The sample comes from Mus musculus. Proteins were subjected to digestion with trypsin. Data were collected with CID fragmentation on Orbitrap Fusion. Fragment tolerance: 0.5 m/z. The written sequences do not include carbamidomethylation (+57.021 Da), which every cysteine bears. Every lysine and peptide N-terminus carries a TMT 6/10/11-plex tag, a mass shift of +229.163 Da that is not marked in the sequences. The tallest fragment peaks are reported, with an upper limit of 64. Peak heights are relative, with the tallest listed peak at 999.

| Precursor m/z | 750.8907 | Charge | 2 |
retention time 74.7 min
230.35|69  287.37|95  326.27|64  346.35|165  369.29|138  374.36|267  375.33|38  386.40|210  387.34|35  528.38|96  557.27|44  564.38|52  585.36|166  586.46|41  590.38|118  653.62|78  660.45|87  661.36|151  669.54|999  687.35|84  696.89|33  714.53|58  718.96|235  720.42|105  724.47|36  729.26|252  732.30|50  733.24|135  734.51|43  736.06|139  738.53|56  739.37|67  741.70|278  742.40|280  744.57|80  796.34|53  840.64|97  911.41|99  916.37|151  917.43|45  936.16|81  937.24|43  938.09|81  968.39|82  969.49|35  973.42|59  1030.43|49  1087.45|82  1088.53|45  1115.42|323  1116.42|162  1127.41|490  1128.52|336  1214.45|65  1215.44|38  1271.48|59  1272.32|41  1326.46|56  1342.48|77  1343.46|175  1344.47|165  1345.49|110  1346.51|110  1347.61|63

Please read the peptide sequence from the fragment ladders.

The neutral mass of the precursor (m/z 750.8907, 2+) is 1499.767 Da.

y series (read from the C-terminus; start 19.018, water plus a proton):
y 386.40: +367.38 = an unresolved gap
y 590.38: +203.98 = a gap (could be F + G, or G + M(+15.99), in either order)
y 661.36: +70.98 = A
y 916.37: +255.01 = a gap (could be R + V, in either order)
y 973.42: +57.05 = G
y 1030.43: +57.01 = G
y 1127.41: +96.98 = P
y 1214.45: +87.04 = S
Whole peptide (MH+) minus the last y ion: 286.32 = G with the terminal +229.16

b ladder, read from the N-terminal end, beginning with a proton (1.007):
b1 287.37: +286.36 = G with the terminal +229.16
b2 374.36: +86.99 = S
b4 528.38: +154.02 = a gap (could be G + P, in either order)
b5 585.36: +56.98 = G
b7 739.37: +154.01 = a gap (could be G + P, in either order)
b8 840.64: +101.27 = T
b9 911.41: +70.77 = A
b10 968.39: +56.98 = G
b11 1115.42: +147.03 = F
End of the b ladder to MH+ - H2O: 367.34 = an unresolved gap

Together the steps give GSPGG{154.01}TAGF{367.38}, with each open stretch written as its mass.

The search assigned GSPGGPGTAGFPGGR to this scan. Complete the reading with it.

154.01: PG, 154.074 by calculation
367.38: PGGR, 367.197 by calculation
The peptide's calculated mass is 1499.768 Da.

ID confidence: confident, 99%
Ions assigned: {"y13+": 1127.41, "y13+ M+1": 1128.52, "b11+": 1115.42, "prec-H2O++": 741.70, "b2+": 374.36, "y4+": 386.40, "b5+": 585.36, "a2+": 346.35, "b11+ M+1": 1116.42, "y10+": 916.37, "y7+": 661.36, "y4-NH3+": 369.29, "y6+": 590.38, "b9+": 911.41, "b8+": 840.64, "b4+": 528.38, "b1+": 287.37, "b10+": 968.39, "y8-H2O+": 744.57, "b7+": 739.37, "y14+": 1214.45, "y11+": 973.42, "y13++": 564.38, "y12+": 1030.43, "y10+ M+1": 917.43, "a5+": 557.27, "b5+ M+1": 586.46, "y14+ M+1": 1215.44, "b2+ M+1": 375.33, "b10+ M+1": 969.49, "y4+ M+1": 387.34}